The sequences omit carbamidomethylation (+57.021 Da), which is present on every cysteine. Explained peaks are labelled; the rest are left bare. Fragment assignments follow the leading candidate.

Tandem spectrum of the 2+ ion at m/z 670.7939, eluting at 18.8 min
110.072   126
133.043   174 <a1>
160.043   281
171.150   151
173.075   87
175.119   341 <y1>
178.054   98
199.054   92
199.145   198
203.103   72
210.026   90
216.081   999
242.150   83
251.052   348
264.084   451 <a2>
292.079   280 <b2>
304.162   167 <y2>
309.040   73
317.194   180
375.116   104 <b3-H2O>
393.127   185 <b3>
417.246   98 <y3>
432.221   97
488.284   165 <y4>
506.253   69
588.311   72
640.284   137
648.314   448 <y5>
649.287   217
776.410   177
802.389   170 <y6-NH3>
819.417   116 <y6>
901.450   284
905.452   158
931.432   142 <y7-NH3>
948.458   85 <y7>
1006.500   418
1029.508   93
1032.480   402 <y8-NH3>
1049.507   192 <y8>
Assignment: CMTEK(carb)CAIER
Estimated confidence: 90%
Alternatives: nothing close
Elemental formula: C51H89N17O19S3
Monoisotopic mass: 1339.5683 Da
Mass error: +3.7 ppm
Matched intensity: 43%
Cleavages seen: 8 of 9
Observed mass: 1339.573 Da
Order not shown by the fragments: C1-M2

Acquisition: Origin (species): Candidatus Nitrospira inopinata. Proteins were cut into peptides with trypsin. The instrument in this experiment was Q Exactive HF; ions were fragmented by HCD.